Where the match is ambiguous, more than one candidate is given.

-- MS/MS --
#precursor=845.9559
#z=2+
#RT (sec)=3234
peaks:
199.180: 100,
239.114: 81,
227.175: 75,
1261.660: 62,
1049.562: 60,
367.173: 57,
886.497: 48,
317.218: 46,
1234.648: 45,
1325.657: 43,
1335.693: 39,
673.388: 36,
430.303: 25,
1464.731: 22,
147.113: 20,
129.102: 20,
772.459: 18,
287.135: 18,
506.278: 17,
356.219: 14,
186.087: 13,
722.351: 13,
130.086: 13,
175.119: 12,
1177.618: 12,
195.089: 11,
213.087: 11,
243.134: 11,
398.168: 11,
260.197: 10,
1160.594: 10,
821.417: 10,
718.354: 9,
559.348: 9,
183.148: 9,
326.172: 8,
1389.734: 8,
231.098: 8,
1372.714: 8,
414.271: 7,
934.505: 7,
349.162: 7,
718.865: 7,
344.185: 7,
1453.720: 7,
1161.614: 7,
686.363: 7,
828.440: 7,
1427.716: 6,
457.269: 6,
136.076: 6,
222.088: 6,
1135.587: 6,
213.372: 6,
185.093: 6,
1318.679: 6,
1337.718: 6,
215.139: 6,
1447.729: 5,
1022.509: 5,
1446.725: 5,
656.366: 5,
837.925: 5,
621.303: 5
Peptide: LLETGQYNVNEIGLK
Estimated confidence: high, 99%
Other contenders: nothing close
Mods: none
Elemental formula: C75H123N19O25
Calculated monoisotopic mass: 1689.8938 Da
Precursor error: +2.1 ppm
Intensity explained: 60%
Labelled peaks: 129.102 is y(1)-H2O | 130.086 is y(1)-NH3 | 136.076 is imm Y | 147.113 is y(1) | 186.087 is int(GQ) | 199.180 is a(2) | 213.087 is int(ET-H2O) | 215.139 is int(LE-CO) | 227.175 is b(2) | 231.098 is int(ET) | 243.134 is int(LE) | 260.197 is y(2) | 287.135 is int(TGQ) | 317.218 is y(3) | 356.219 is b(3) | 430.303 is y(4) | 457.269 is b(4) | 559.348 is y(5) | 656.366 is y(6)-NH3 | 673.388 is y(6) | 772.459 is y(7) | 886.497 is y(8) | 1049.562 is y(9) | 1160.594 is y(10)-NH3 | 1177.618 is y(10) | 1234.648 is y(11) | 1318.679 is y(12)-NH3 | 1335.693 is y(12) | 1446.725 is y(13)-H2O | 1447.729 is y(13)-H2O M+1 | 1464.731 is y(13)

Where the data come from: Derived from Maribacter sp. MAR_2009_72. Cells pelleted, bead-beating lysis, short SDS-PAGE run, in-gel trypsin digestion, C18 desalting; EASY-nLC 1200 with self-packed C18 column, 85 min gradient, Q Exactive HF data-dependent top 15 acquisition, label-free quantification. Sample details: strain: MAR_2009_72 (DSM 29384); material: cells; medium: HaHa_100V with 0.3 g/L casamino acids; treatment: galactose; dose: 2 g/L; time: harvest at OD600 0.25. Proteins were cut into peptides with trypsin. Recorded with HCD fragmentation (instrument: Q Exactive HF).